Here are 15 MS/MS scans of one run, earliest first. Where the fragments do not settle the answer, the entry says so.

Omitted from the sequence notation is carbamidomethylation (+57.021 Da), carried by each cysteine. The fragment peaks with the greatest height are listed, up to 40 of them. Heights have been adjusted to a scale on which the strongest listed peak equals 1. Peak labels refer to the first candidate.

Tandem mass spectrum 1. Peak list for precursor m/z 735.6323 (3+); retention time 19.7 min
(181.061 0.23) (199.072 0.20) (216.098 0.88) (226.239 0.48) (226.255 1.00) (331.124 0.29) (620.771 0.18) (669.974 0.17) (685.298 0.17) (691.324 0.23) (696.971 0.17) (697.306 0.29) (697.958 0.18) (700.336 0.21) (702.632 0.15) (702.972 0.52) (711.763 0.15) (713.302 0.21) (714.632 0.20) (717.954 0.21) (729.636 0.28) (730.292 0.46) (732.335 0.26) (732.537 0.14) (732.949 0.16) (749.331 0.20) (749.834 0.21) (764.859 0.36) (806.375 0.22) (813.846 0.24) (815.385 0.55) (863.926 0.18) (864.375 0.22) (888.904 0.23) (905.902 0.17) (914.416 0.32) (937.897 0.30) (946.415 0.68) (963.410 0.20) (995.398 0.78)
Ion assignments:
* 216.098 = b2
* 995.398 = y17^2
* 946.415 = y17-H3PO4^2
* 815.385 = y15-H3PO4^2
* 702.972 = precursor-H3PO4^3
* 764.859 = y14-H3PO4^2
* 937.897 = y16^2
* 331.124 = b3
* 729.636 = precursor-H2O^3
* 813.846 = y14^2
* 888.904 = y16-H3PO4^2
* 864.375 = y15^2
* 700.336 = y13-H3PO4^2
* 749.834 = y13^2 13C
* 199.072 = b2-NH3
* 749.331 = y13^2
* 620.771 = y11^2
Proposed sequence: SQDM[Oxidation]TEEQAQSSNRGPTS[Phospho]R [speculative, 35%] / SQDM[Oxidation]TEEQAQS[Phospho]SNRGPTSR [speculative, 20%] / SQDM[Oxidation]TEEQAQSS[Phospho]NRGPTSR [speculative, 20%] / SQDM[Oxidation]TEEQAQSSNRGPT[Phospho]SR [speculative, 15%]
Localization is not certain.

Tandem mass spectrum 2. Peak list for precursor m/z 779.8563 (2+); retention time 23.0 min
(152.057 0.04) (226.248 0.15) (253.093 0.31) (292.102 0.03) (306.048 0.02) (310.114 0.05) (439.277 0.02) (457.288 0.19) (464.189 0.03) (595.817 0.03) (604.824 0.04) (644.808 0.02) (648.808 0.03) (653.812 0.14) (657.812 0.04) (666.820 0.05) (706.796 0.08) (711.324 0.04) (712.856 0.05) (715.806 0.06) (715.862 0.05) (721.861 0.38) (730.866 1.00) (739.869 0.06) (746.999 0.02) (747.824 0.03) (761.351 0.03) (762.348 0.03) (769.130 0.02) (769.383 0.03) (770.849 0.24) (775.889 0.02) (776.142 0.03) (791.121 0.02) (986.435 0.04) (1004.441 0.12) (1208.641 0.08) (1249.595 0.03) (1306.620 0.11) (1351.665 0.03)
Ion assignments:
* 730.866 = precursor-H3PO4^2
* 253.093 = b2
* 770.849 = precursor-H2O^2
* 457.288 = y4
* 653.812 = y13^2
* 1004.441 = b11-H3PO4
* 1306.620 = y13
* 706.796 = b14^2
* 1208.641 = y13-H3PO4
* 310.114 = b3
* 604.824 = y13-H3PO4^2
* 711.324 = y6
* 657.812 = b14-H3PO4^2
* 292.102 = b3-H2O
* 464.189 = b5
* 1249.595 = y12
* 761.351 = b8
* 439.277 = y4-H2O
* 644.808 = y13-H2O^2
Proposed sequence: HDGPGPSLSSS[Phospho]PGRK [fair, 70%] / HDGPGPSLS[Phospho]SSPGRK [speculative, 15%] / HDGPGPSLSS[Phospho]SPGRK [speculative, 5%]
Localization is not certain.

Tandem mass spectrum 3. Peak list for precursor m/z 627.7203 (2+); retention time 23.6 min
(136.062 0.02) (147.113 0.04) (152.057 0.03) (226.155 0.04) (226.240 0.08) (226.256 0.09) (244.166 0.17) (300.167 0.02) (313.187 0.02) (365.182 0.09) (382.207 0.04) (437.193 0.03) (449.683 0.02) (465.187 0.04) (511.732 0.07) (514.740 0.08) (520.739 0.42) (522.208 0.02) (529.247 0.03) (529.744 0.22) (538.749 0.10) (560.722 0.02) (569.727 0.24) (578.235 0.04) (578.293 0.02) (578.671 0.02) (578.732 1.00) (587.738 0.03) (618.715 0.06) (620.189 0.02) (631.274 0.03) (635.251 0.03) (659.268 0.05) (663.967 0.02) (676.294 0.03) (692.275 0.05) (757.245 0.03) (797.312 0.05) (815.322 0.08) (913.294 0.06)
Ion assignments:
* 578.732 = precursor-H3PO4^2
* 244.166 = y2
* 618.715 = precursor-H2O^2
* 913.294 = b8-H3PO4
* 659.268 = b6-H3PO4
* 692.275 = y6
* 226.155 = y2-H2O
* 465.187 = b4-H3PO4
* 147.113 = y1
* 635.251 = y5
* 757.245 = b6
* 522.208 = b5-H3PO4
* 313.187 = y3-H3PO4
* 620.189 = b5
* 449.683 = y8-H3PO4^2
Proposed sequence: [Gln->pyro-Glu]-QFS[Phospho]HGHSS[Phospho]PK [good, 90%] / [Gln->pyro-Glu]-QFS[Phospho]HGHS[Phospho]SPK [speculative, 5%]
Localization is not certain.
Mass error: -0.6 ppm
Bonds covered: 5 of 9
Residues whose order the peaks leave open: Q1-H4, S7-S8

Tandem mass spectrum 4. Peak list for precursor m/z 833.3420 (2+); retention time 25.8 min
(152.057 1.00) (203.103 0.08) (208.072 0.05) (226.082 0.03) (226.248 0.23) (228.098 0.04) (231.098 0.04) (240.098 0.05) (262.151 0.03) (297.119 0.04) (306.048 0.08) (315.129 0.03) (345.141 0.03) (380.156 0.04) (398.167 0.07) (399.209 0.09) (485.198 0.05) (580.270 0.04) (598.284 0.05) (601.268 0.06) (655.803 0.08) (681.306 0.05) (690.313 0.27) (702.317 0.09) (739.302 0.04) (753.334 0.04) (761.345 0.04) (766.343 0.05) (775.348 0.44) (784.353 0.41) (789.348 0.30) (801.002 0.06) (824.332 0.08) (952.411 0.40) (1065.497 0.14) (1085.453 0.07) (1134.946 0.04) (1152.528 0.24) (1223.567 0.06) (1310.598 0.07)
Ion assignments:
* 784.353 = precursor-H3PO4^2
* 952.411 = y8
* 789.348 = y7
* 690.313 = y13-H3PO4^2
* 1152.528 = y10
* 1065.497 = y9
* 399.209 = y3
* 702.317 = y6
* 655.803 = y12^2
* 824.332 = precursor-H2O^2
* 1310.598 = y12
* 601.268 = y5
* 1223.567 = y11
* 739.302 = y13^2
* 262.151 = y2
* 345.141 = b4-H3PO4
Proposed sequence: TSS[Phospho]SASLYSTSDHSR [firm, 98%]
Mass error: +0.9 ppm
Bonds covered: 11 of 14
Residues whose order the peaks leave open: T1-S2, S11-D12, S14-R15

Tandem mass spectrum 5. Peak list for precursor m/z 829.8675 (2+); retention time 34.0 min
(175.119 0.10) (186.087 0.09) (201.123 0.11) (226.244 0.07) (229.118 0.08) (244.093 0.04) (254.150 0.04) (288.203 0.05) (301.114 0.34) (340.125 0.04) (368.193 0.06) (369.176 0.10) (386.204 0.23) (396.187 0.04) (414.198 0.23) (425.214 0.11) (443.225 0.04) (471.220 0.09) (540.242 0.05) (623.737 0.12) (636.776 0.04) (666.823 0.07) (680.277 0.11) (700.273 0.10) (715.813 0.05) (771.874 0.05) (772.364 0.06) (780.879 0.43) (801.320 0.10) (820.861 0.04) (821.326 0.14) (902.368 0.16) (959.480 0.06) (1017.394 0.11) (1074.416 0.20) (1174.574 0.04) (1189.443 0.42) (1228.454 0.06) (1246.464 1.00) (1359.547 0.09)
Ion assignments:
* 780.879 = precursor-H3PO4^2
* 201.123 = a2
* 369.176 = b4-H2O
* 175.119 = y1
* 700.273 = b7-NH3
* 229.118 = b2
* 666.823 = y12-H3PO4^2
* 959.480 = y8-H3PO4
* 715.813 = y12^2
* 288.203 = y2
* 820.861 = precursor-H2O^2
* 1174.574 = y10-H3PO4
* 636.776 = y10^2
Proposed sequence: DLSASQDS[Phospho]TKEELR [fair, 65%] / DLSASQDST[Phospho]KEELR [speculative, 20%] / DLSAS[Phospho]QDSTKEELR [speculative, 5%]
Localization is not certain.

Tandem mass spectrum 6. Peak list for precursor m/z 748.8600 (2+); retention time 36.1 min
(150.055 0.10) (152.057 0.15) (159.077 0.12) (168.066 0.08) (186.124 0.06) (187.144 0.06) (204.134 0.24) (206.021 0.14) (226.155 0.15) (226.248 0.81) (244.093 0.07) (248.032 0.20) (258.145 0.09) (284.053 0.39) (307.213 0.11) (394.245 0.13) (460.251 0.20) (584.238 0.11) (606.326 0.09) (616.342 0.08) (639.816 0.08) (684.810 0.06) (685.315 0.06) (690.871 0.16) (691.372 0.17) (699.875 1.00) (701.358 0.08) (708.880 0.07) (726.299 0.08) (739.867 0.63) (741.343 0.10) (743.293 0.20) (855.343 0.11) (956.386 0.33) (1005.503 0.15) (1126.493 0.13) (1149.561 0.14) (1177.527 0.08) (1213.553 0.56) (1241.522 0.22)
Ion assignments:
* 699.875 = precursor-H3PO4^2
* 204.134 = y2
* 1005.503 = y10
* 226.155 = b2
* 394.245 = b4-H3PO4
* 307.213 = b3-H2O
* 606.326 = y6
* 685.315 = y13^2 13C
* 684.810 = y13^2
* 186.124 = y2-H2O
Proposed sequence: KPVS[Phospho]PSQSPTGFGK [good, 90%]
Mass error: -1.2 ppm
Bonds covered: 5 of 13
Residues whose order the peaks leave open: V3-S4, P5-S8, P9-F12, G13-K14

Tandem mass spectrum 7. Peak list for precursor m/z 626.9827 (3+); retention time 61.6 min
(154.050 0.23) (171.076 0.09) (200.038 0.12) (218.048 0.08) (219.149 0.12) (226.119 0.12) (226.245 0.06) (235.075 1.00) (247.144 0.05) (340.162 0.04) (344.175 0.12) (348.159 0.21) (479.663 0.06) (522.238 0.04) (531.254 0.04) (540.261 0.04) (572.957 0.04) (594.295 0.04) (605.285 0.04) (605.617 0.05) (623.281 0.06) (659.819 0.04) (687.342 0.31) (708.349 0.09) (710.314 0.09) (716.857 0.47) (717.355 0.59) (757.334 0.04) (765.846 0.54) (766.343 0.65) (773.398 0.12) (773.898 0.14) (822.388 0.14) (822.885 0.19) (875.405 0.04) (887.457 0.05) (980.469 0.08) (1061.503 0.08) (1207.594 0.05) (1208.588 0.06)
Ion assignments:
* 687.342 = y7
* 344.175 = y7^2
* 1061.503 = b11-H2O
* 887.457 = y9
* 531.254 = b11-H2O^2
* 540.261 = b11^2
* 875.405 = b9-H2O
Proposed sequence: KGVTS[Phospho]PVGSVSLPNASNGK [tentative, 40%] / KGVT[Phospho]SPVGSVSLPNASNGK [speculative, 10%] / KGVTSPVGS[Phospho]VSLPNASNGK [speculative, 10%]
Localization is not certain.

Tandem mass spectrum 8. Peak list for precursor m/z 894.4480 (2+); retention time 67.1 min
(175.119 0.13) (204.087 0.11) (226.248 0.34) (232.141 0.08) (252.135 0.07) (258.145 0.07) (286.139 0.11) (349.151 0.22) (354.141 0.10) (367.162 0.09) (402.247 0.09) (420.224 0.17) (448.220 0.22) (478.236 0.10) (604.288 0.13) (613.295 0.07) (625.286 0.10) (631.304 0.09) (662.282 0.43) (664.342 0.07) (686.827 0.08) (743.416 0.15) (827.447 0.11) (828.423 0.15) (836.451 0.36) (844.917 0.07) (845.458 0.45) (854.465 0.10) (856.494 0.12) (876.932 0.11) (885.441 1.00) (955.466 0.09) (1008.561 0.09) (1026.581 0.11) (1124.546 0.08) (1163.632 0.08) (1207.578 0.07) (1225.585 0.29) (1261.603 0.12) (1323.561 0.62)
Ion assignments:
* 885.441 = precursor-H2O^2
* 845.458 = precursor-H3PO4^2
* 743.416 = y7
* 175.119 = y1
* 856.494 = y8
* 1261.603 = y11
* 286.139 = b3
* 631.304 = y11^2
* 402.247 = y4
* 1163.632 = y11-H3PO4
* 1124.546 = y10
* 232.141 = y2
* 686.827 = y12-NH3^2
* 664.342 = b6
* 258.145 = a3
Proposed sequence: EGVIQHS[Phospho]TINNLGIGR [fair, 80%] / EGVIQHST[Phospho]INNLGIGR [speculative, 15%]
Localization is not certain.

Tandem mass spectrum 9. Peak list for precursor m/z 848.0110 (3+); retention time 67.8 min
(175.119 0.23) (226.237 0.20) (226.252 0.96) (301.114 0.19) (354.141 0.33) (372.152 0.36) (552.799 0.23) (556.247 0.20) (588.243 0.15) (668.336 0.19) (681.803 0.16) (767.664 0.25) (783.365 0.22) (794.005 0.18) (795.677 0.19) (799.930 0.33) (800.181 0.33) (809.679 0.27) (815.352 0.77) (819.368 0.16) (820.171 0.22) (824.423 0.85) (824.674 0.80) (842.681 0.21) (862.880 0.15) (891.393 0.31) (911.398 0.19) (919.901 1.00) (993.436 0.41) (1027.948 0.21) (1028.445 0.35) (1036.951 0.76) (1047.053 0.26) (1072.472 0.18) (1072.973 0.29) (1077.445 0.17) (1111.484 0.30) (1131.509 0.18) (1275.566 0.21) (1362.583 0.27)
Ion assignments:
* 919.901 = y17^2
* 815.352 = precursor-H3PO4^3
* 1036.951 = y19^2
* 993.436 = y18^2
* 372.152 = b5-H3PO4
* 1028.445 = y19-NH3^2
* 891.393 = y16^2
* 1072.973 = y20^2 13C
* 1362.583 = y12
* 175.119 = y1
* 783.365 = y6
* 1027.948 = y19-H2O^2
* 1275.566 = y11
* 668.336 = y5
* 301.114 = b4-H3PO4
* 1072.472 = y20^2
* 1131.509 = y9
* 681.803 = y12^2
* 819.368 = y14^2
* 862.880 = y15^2
Proposed sequence: SGS[Phospho]SASFGGSFQSGSSNFDSYKDR [tentative, 40%] / S[Phospho]GSSASFGGSFQSGSSNFDSYKDR [speculative, 30%] / SGSS[Phospho]ASFGGSFQSGSSNFDSYKDR [speculative, 25%]
Localization is not certain.

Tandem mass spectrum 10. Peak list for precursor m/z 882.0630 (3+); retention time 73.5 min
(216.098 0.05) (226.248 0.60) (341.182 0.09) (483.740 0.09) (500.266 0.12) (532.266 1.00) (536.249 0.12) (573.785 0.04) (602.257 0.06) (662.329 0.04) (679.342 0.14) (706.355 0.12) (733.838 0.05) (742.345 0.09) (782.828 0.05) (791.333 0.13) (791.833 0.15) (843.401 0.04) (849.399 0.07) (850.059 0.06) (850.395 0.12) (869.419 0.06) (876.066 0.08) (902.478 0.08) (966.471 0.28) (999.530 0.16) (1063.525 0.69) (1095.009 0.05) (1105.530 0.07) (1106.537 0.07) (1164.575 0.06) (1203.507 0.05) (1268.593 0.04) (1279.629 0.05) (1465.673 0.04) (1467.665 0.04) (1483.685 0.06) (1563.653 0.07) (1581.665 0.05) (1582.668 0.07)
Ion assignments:
* 532.266 = y10^2
* 1063.525 = y10
* 966.471 = y9
* 999.530 = y10-CH4SO
* 679.342 = b8-H3PO4
* 536.249 = y5
* 500.266 = y10-CH4SO^2
* 706.355 = y7
* 341.182 = b4-H3PO4
* 483.740 = y9^2
* 876.066 = precursor-H2O^3
* 902.478 = y9-CH4SO
* 1106.537 = b12-H3PO4 13C
* 1105.530 = b12-H3PO4
* 1563.653 = b15-H2O
* 849.399 = precursor-H3PO4^3
* 1582.668 = b15 13C
* 1483.685 = b15-H3PO4
* 1164.575 = y11
* 869.419 = y8
* 1203.507 = b12
* 1581.665 = b15
* 1095.009 = y21-NH3^2
* 216.098 = internal NT
* 1268.593 = b13-H3PO4
* 573.785 = y11-H2O^2
Proposed sequence: LSAS[Phospho]PGPSPSNQYNTPPYGIGNM[Oxidation]AK [tentative, 50%] / LSASPGPS[Phospho]PSNQYNTPPYGIGNM[Oxidation]AK [speculative, 30%] / LS[Phospho]ASPGPSPSNQYNTPPYGIGNM[Oxidation]AK [speculative, 10%]
Localization is not certain.

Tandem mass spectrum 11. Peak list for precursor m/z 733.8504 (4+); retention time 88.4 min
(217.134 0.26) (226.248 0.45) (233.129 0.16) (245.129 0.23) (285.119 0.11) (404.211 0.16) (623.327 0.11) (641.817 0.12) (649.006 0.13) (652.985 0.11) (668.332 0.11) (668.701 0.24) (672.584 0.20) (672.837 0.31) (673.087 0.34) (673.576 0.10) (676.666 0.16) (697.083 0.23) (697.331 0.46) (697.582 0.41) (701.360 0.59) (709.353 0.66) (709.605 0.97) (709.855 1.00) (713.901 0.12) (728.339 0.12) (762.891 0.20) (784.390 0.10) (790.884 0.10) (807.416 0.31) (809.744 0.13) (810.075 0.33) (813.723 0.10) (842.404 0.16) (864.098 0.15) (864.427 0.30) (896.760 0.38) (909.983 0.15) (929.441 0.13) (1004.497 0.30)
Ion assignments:
* 709.855 = precursor-H3PO4^4 13C2
* 709.605 = precursor-H3PO4^4 13C
* 709.353 = precursor-H3PO4^4
* 697.331 = y25^4 13C
* 697.582 = y25^4 13C2
* 896.760 = y24^3
* 807.416 = y7
* 1004.497 = y10-H3PO4
* 217.134 = a2
* 697.083 = y25^4
* 245.129 = b2
* 842.404 = y23^3
* 404.211 = y7^2
* 623.327 = y5
* 790.884 = b14^2
Proposed sequence: FPYSAQNGSLHQLHHIGS[Phospho]APSGFFPR [tentative, 55%]

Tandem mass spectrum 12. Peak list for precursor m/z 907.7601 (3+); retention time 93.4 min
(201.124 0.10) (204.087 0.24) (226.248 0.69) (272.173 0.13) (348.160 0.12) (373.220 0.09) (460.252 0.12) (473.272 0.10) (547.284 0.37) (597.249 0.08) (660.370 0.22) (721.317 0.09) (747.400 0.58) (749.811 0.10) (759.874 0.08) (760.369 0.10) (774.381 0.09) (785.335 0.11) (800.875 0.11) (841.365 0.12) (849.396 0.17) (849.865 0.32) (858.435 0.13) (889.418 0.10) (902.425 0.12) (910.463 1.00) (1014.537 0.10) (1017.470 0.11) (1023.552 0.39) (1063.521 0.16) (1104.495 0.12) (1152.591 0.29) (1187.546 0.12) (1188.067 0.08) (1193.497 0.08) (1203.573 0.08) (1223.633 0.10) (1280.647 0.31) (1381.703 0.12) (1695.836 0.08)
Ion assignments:
* 910.463 = y8
* 747.400 = y7
* 1023.552 = y9
* 547.284 = y5
* 849.865 = b15^2
* 1280.647 = y12
* 1152.591 = y10
* 660.370 = y6
* 849.396 = b7
* 1063.521 = y19^2
* 272.173 = y2
* 348.160 = b3
* 460.252 = y4
* 1381.703 = y13
* 800.875 = b15-H3PO4^2
* 201.124 = b2
* 1223.633 = y11
* 1014.537 = y19-H3PO4^2
* 373.220 = y3
* 721.317 = b12^2
Proposed sequence: SLM[Oxidation]M[Oxidation]TPRPS[Phospho]NLTGAEIYSLSSTPR [good, 95%]
Mass error: +1.2 ppm
Bonds covered: 16 of 23
Residues whose order the peaks leave open: S1-L2, M4-T5, P6-R7, P8-L11, P23-R24

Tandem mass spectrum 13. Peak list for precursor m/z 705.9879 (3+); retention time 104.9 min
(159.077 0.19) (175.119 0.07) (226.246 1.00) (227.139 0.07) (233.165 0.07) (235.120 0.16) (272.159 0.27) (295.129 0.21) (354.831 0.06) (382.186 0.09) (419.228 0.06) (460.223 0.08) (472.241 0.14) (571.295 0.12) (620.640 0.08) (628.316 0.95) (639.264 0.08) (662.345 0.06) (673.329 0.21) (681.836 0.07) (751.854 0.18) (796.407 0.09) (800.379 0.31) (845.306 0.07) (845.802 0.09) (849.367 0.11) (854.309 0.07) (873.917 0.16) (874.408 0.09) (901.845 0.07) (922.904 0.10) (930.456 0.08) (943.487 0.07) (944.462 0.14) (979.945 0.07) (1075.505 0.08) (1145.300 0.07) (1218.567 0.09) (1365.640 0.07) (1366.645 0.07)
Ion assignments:
* 628.316 = y6
* 800.379 = y15-H3PO4^2
* 272.159 = b3
* 673.329 = precursor-H3PO4^3
* 159.077 = b2
* 751.854 = y14-H3PO4^2
* 235.120 = internal PH
* 944.462 = b9
* 472.241 = y9-H3PO4^2
* 571.295 = y5
* 849.367 = y15^2
* 382.186 = internal FPH
* 796.407 = y8-H3PO4
* 1218.567 = y12-H3PO4
* 1075.505 = b10
* 930.456 = y17-H3PO4^2
* 1366.645 = y13-H3PO4 13C
* 1365.640 = y13-H3PO4
* 175.119 = y1
* 419.228 = b4
Proposed sequence: SALFPHFGSMFS[Phospho]VGGNQPR [firm, 99%]
Mass error: +1.0 ppm
Bonds covered: 8 of 18
Residues whose order the peaks leave open: S1-A2, P5-S9, F11-V13, G15-P18

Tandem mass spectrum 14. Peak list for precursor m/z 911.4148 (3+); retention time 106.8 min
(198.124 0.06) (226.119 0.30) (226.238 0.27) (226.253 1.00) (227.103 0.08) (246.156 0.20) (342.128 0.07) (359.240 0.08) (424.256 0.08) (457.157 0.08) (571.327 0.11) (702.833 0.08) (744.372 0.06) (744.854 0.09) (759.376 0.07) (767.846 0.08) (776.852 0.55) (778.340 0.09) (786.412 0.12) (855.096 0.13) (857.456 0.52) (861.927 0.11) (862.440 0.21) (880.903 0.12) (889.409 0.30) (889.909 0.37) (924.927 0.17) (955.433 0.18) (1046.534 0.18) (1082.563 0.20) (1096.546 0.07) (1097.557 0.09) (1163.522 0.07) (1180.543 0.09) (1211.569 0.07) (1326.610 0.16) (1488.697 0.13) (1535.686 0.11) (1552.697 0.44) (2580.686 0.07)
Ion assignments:
* 776.852 = y13^2
* 857.456 = b9-H3PO4
* 1552.697 = y13
* 889.909 = y15^2 13C
* 889.409 = y15^2
* 226.119 = internal PQ
* 862.440 = y7
* 1082.563 = b11-H3PO4
* 246.156 = y2
* 955.433 = b9
* 924.927 = y16^2
* 1326.610 = y11
* 1488.697 = y13-CH4SO
* 786.412 = b8-H3PO4
* 880.903 = y15-NH3^2
* 571.327 = b6-H3PO4
* 1180.543 = b11
* 744.854 = y13-CH4SO^2
* 1097.557 = y9 13C
* 767.846 = y13-H2O^2
* 359.240 = y3
* 227.103 = internal PE
* 424.256 = b5-H3PO4
* 457.157 = internal PEDD
* 1211.569 = y10
* 342.128 = internal PED
* 1163.522 = b11-NH3
* 1096.546 = y9
* 198.124 = internal PQ-CO
Proposed sequence: LIS[Phospho]GAFSQAPQPEDDSFNEM[Oxidation]LIAR [fair, 80%] / LISGAFS[Phospho]QAPQPEDDSFNEM[Oxidation]LIAR [speculative, 10%]
Localization is not certain.

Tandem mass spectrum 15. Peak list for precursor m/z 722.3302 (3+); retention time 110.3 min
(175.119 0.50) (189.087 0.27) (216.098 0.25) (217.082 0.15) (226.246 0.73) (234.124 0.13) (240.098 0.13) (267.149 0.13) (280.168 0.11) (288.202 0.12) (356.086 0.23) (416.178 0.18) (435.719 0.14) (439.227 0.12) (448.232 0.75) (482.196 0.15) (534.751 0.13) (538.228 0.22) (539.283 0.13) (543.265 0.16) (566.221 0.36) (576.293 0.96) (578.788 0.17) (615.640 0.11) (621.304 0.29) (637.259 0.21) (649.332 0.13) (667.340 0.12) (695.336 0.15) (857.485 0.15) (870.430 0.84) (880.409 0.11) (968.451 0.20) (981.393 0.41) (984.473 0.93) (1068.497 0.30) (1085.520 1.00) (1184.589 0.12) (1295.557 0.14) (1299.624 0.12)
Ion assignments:
* 1085.520 = y8
* 576.293 = y4
* 984.473 = y7
* 870.430 = y6
* 448.232 = y3
* 175.119 = y1
* 981.393 = b9
* 566.221 = b5
* 1068.497 = y8-NH3
* 189.087 = b2
* 216.098 = internal TN
* 356.086 = b3
* 538.228 = a5
* 637.259 = b6
* 416.178 = internal AQTD
* 543.265 = y8^2
* 217.082 = internal TD
* 435.719 = y6^2
* 1295.557 = b12
* 539.283 = b6-H3PO4
* 534.751 = y8-NH3^2
* 667.340 = b7-H3PO4
* 1299.624 = y10
* 288.202 = y2
* 1184.589 = y9
Proposed sequence: STS[Phospho]PIAQTDVTNFFQCLR [good, 95%]
Mass error: +1.3 ppm
Bonds covered: 13 of 17
Residues whose order the peaks leave open: S1-T2, P4-I5, Q7-T8

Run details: Origin (species): Arabidopsis thaliana. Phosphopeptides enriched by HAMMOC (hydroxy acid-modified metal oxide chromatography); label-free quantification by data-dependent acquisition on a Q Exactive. Sample conditions: strain: Col-0; genotype: wild type; material: shoot; treatment: abscisic acid (ABA); dose: 50 µM; time: 90 min; extract: phosphopeptide enrichment (HAMMOC). Digest: trypsin. Tandem mass spectra were obtained on Q Exactive by means of HCD fragmentation.